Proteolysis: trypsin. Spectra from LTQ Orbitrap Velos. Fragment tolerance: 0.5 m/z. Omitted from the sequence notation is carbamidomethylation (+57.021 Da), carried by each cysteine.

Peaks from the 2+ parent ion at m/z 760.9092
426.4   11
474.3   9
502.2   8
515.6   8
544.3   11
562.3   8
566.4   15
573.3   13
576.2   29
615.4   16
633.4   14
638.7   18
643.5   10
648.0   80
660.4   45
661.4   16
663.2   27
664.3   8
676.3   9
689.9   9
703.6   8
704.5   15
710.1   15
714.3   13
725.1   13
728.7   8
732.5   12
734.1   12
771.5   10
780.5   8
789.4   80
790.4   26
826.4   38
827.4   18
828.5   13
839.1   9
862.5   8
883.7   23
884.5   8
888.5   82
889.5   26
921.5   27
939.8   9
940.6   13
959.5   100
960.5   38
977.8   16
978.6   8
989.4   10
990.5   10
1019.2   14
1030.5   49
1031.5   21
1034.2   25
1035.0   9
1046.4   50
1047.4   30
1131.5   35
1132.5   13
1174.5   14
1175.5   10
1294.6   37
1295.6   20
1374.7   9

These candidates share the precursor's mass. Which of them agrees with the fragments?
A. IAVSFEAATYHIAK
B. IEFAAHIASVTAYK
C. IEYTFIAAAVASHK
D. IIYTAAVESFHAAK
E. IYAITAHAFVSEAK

D; IIYTAAVESFHAAK. Matches among the b and y ions: 6 for A, 7 for B, 2 for C, 17 for D and 8 for E.

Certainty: 99%
Ion assignments: y4+ = 426.4, y10++ = 515.6, b5-H2O+ = 544.3, b5+ = 562.3, y11++ = 566.4, y5+ = 573.3, b6-H2O+ = 615.4, b6+ = 633.4, y12++ = 648.0, y6+ = 660.4, y6+ isotope = 661.4, y13++ = 704.5, b7-H2O+ = 714.3, b7+ = 732.5, y7+ = 789.4, y7+ isotope = 790.4, y8+ = 888.5, y8+ isotope = 889.5, y9+ = 959.5, y9+ isotope = 960.5, y10+ = 1030.5, y10+ isotope = 1031.5, y11+ = 1131.5, y11+ isotope = 1132.5, y12+ = 1294.6, y12+ isotope = 1295.6, b13+ = 1374.7